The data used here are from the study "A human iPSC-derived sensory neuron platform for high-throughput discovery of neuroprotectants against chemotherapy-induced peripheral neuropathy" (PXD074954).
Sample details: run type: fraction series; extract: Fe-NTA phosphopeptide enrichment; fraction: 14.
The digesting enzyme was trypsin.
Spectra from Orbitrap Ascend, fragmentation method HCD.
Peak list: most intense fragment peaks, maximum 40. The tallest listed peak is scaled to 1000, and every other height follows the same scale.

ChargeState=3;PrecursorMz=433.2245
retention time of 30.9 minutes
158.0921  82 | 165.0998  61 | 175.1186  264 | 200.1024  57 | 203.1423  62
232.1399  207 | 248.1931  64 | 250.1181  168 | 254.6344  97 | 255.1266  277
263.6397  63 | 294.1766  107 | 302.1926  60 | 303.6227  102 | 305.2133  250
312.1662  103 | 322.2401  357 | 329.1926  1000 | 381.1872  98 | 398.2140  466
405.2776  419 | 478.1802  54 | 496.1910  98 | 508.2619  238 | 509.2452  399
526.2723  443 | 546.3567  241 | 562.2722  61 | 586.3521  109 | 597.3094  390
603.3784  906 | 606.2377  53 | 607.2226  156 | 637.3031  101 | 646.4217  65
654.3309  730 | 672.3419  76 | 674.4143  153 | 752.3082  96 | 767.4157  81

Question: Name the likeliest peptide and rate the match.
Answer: [+304.2071]-QLGAQS[+79.9663]PGR (99%)

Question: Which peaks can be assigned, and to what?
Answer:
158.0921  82 y1-NH3 | 165.0998  61 y3++ | 175.1186  264 y1 | 200.1024  57 int AQ | 203.1423  62 ?
232.1399  207 y2 | 248.1931  64 ? | 250.1181  168 ? | 254.6344  97 ? | 255.1266  277 ?
263.6397  63 y5-H3PO4++ | 294.1766  107 ? | 302.1926  60 ? | 303.6227  102 y5-H2O++ | 305.2133  250 whole tag
312.1662  103 y3-NH3 | 322.2401  357 ? | 329.1926  1000 y3 | 381.1872  98 ? | 398.2140  466 y4-H3PO4
405.2776  419 a1 | 478.1802  54 y4-H2O | 496.1910  98 y4 | 508.2619  238 ? | 509.2452  399 ?
526.2723  443 y5-H3PO4 | 546.3567  241 b2 | 562.2722  61 ? | 586.3521  109 b3-NH3 | 597.3094  390 y6-H3PO4
603.3784  906 b3 | 606.2377  53 y5-H2O | 607.2226  156 y5-NH3 | 637.3031  101 ? | 646.4217  65 a4
654.3309  730 y7-H3PO4 | 672.3419  76 ? | 674.4143  153 b4 | 752.3082  96 y7 | 767.4157  81 y8-H3PO4

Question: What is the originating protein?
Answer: Microtubule-associated protein 1B (MAP1B, P46821), residues 1071 to 1079 (not unique: other genes encoding it, 1).

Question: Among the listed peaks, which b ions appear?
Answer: b2, b3 and b4.